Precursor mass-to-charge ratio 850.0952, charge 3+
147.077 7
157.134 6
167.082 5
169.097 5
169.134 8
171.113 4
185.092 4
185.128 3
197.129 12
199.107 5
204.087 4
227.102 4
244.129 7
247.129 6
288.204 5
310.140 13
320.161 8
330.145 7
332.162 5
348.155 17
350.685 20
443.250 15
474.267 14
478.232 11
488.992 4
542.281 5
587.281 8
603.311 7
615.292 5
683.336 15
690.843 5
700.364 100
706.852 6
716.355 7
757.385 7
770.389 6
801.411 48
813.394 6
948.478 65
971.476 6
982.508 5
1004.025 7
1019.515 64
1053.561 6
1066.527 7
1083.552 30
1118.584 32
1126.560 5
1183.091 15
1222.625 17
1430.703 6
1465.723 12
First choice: IANDQGNRITPSYVAFTPEGERL (0.99)
PTMs: none | Molecular formula: C111H174N32O37 | Calculated monoisotopic mass: 2547.2718 Da | Precursor mass error: -3.1 ppm | Cleavages seen: 13 of 22 | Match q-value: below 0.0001 | Protein match: Endoplasmic reticulum chaperone BiP (Hspa5, P20029) | Position in protein: 54-76
Peaks accounted for:
147.077 7 <unknown>
157.134 6 <a2>
167.082 5 <int PS-H2O>
169.097 5 <unknown>
169.134 8 <unknown>
171.113 4 <int VA>
185.092 4 <int PS>
185.128 3 <b2>
197.129 12 <unknown>
199.107 5 <int TP>
204.087 4 <unknown>
227.102 4 <int PE>
244.129 7 <unknown>
247.129 6 <unknown>
288.204 5 <y2>
310.140 13 <unknown>
320.161 8 <int AFT>
330.145 7 <int PSY-H2O>
332.162 5 <unknown>
348.155 17 <int PSY>
350.685 20 <y6(2+)>
443.250 15 <unknown>
474.267 14 <y4>
478.232 11 <unknown>
488.992 4 <unknown>
542.281 5 <b10(2+)>
587.281 8 <unknown>
603.311 7 <y5>
615.292 5 <unknown>
683.336 15 <y6-NH3>
690.843 5 <unknown>
700.364 100 <y6>
706.852 6 <b13-H2O(2+)>
716.355 7 <unknown>
757.385 7 <unknown>
770.389 6 <unknown>
801.411 48 <y7>
813.394 6 <unknown>
948.478 65 <y8>
971.476 6 <unknown>
982.508 5 <b9>
1004.025 7 <y18(2+)>
1019.515 64 <y9>
1053.561 6 <unknown>
1066.527 7 <b20(2+)>
1083.552 30 <b10>
1118.584 32 <y10>
1126.560 5 <unknown>
1183.091 15 <unknown>
1222.625 17 <unknown>
1430.703 6 <b13>
1465.723 12 <y13>

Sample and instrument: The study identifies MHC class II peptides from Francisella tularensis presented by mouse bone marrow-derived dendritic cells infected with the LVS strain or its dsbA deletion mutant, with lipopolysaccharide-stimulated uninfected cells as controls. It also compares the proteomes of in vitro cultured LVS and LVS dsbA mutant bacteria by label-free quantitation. Which protease was used? None; the peptides were measured undigested. Mass spectrometer: Q Exactive.